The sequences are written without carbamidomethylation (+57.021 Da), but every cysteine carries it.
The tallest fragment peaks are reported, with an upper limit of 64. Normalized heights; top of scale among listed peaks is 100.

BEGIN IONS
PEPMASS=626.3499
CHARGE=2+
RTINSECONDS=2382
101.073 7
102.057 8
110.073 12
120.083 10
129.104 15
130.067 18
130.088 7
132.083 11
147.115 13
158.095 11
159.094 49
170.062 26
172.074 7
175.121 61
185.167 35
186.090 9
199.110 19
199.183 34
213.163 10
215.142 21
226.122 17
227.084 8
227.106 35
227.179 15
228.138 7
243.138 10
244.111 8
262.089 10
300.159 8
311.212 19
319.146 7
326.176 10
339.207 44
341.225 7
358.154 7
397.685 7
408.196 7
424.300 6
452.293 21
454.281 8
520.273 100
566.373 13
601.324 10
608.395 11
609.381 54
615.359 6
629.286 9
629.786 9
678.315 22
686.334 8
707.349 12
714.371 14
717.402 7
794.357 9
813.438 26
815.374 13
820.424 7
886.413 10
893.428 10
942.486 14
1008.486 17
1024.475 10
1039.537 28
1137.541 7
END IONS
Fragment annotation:
imm E 102.057
imm H 110.073
y1-H2O 129.104
y1-NH3 130.088
y1 147.115
a2 185.167
b2 213.163
VPE internal 326.176
y4 454.281
y9(2+) 520.273
y6 714.371
y7 813.438
y8 942.486
y9 1039.537
Peptide: LVPEVMEHAVK (confidence 0.99)
Monoisotopic mass: 1250.6693 Da
Share of listed intensity explained: 28%
Backbone bonds with an ion: 6 of 10
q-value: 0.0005
Source protein: DNA polymerase I (polA, A0AAW8R8W9)
Location: 857-867
Measured neutral mass: 1250.685 Da
Residues the ladder does not order: L1-V2, M6-E7, H8-V10
Probable co-eluting peptide: WGNFINQEAHGEETSR/3 at m/z 625.63, with y1 175.121, b2 244.111, b3 358.154, y6 678.315, y7 815.374, y8 886.413

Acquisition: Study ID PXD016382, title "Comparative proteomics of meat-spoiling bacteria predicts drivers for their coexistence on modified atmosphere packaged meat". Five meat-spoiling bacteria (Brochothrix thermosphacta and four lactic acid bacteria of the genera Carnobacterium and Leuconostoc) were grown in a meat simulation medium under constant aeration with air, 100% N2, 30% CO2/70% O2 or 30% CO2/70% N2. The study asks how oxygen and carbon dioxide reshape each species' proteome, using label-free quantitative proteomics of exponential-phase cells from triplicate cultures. Recorded for this sample: material: bacterial cells; medium: meat simulation medium; time: exponential growth phase. The protease used was trypsin. Spectra were recorded on Q Exactive HF-X using HCD fragmentation.